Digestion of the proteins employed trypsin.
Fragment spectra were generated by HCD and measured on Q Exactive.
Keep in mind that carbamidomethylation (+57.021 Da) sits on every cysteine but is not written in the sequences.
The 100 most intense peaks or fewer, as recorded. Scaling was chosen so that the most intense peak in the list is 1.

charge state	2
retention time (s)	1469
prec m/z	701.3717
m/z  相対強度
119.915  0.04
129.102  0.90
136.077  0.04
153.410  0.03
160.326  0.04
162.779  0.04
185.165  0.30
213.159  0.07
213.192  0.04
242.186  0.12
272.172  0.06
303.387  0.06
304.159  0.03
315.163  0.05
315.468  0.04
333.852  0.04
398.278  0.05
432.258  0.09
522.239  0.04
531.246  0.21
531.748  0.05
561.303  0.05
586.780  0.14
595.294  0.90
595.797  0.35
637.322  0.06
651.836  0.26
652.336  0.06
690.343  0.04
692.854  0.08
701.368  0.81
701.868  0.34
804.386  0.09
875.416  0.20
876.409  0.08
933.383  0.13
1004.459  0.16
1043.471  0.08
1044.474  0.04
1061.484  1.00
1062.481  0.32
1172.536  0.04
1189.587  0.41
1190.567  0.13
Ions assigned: 432.258 -> y(3) +ERK; 561.303 -> y(4) +E; 690.343 -> y(5) +E; 804.386 -> y(6) +N; 875.416 -> y(7) +A; 1004.459 -> y(8) +E; 1061.484 -> y(9) +G; 531.246 -> y(9)++; 1189.587 -> y(10) +K; 595.294 -> y(10)++; 651.836 -> y(11)++ +L; 213.159 -> b(2) +VL; 398.278 -> b(4) +KG; 129.102 -> y(1)-H2O; 1043.471 -> y(9)-H2O; 522.239 -> y(9)-H2O++; 586.780 -> y(10)-NH3++; 185.165 -> a(2); 692.854 -> p-NH3++; 701.368 -> p++; 242.186 -> LK internal; 531.748 -> y(9)++ 13C; 595.797 -> y(10)++ 13C; 652.336 -> y(11)++ 13C; 701.868 -> p++ 13C; 1044.474 -> y(9)-H2O 13C; 1062.481 -> y(9) 13C
Candidates:
- VLKGEANEEERK | high
Elemental formula: C58H100N18O22
Calculated mass: 1400.7260 Da
Mass error: +2.1 ppm
Bonds covered: 9 of 11
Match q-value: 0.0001
Precursor neutral mass: 1400.729 Da